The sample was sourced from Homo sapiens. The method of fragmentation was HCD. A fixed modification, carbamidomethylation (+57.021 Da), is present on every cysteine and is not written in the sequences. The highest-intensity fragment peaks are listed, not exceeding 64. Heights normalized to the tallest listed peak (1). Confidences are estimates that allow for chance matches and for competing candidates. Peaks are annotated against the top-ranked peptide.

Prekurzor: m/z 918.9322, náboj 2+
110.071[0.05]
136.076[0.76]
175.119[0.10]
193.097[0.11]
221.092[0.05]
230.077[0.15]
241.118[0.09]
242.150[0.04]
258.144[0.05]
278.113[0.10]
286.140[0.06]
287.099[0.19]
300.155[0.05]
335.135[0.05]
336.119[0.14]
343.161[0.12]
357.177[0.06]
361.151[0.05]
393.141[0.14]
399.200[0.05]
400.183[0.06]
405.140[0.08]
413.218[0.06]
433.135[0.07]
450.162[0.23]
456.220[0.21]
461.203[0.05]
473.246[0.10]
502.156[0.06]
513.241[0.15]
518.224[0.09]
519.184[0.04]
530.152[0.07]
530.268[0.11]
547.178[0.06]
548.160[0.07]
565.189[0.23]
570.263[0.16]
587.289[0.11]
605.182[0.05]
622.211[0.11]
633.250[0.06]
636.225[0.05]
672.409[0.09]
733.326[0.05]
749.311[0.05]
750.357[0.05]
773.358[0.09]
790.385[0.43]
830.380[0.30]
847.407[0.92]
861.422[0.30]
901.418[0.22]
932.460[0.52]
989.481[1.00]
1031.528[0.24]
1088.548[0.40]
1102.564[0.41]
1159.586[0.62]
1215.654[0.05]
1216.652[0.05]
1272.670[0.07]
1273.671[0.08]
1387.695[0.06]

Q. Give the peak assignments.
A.
473.246  y_5
530.268  y_6
587.289  y_7
750.357  y_8
847.407  y_9
989.481  y_11
1088.548  y_12
1159.586  y_13
1272.670  y_14
1387.695  y_15
861.422  y_18 2+
336.119  b_3
450.162  b_4
565.189  b_5
749.311  b_7
456.220  y_5-NH3
513.241  y_6-NH3
570.263  y_7-NH3
733.326  y_8-NH3
433.135  b_4-NH3
547.178  b_5-H2O
548.160  b_5-NH3
193.097  int(GY-CO)
221.092  int(GY)
230.077  int(ND)
242.150  int(AVA)
278.113  int(YN)
300.155  int(DIA)
335.135  int(GYN)
343.161  int(NDI)
393.141  int(YND)
136.076  Imm-Y
1273.671  y_14 iso1

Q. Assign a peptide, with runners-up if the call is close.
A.
- DGYNDIAVAAPYGGPSGRG | 99%

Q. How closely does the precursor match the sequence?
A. By calculation the m/z is 918.9292, which means an error of +3.3 ppm.

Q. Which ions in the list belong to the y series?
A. y5, y6, y7, y8, y9, y11, y12, y13, y14, y15 and y18.

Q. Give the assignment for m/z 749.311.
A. The signal at m/z 749.311 is annotated b_7: the first 7 residues (DGYNDIA), charge 1+.